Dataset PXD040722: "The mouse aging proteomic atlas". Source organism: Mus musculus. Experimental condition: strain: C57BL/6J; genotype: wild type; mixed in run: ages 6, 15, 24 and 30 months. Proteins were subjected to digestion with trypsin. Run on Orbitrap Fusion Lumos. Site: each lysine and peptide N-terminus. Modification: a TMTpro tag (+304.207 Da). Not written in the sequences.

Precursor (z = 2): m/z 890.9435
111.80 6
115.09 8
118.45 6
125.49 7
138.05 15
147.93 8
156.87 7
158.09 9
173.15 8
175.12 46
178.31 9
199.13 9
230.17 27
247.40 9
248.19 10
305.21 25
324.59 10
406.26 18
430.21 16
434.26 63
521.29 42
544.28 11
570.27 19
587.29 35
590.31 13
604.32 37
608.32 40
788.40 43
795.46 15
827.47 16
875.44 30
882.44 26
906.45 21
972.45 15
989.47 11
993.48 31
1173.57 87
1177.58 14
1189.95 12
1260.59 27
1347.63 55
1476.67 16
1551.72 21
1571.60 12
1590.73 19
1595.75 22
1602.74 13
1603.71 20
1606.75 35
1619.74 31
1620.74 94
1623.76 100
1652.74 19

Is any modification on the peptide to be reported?
None to report.

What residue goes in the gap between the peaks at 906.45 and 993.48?
A gap of 87.03 fits serine (S), residue mass 87.03.

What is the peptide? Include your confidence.
ESSPSNSPSPQGFR
Chance of being right: 0.99

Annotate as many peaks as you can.
y1	175.12
y5	604.32
y7	788.40
y8	875.44
y9	989.47
y11	1173.57
y11^2	587.29
y12	1260.59
y13	1347.63
b1	434.26
b2	521.29
b3	608.32
b6	906.45
b7	993.48
b9	1177.58
b13	1606.75
y1-NH3	158.09
y9-NH3	972.45
b3-H2O	590.31
a1	406.26
prec-NH3^2	882.44
internal PQGF	430.21
cleaved tag	305.21

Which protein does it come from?
Rab11 family-interacting protein 1 (Rab11fip1, Q9D620), residues 338 to 351.

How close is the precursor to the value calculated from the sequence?
Error in ppm: +0.7 (calculated m/z 890.9429).

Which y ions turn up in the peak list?
y1, y5, y7, y8, y9, y11, y12 and y13.

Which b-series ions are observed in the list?
b1, b2, b3, b6, b7, b9 and b13.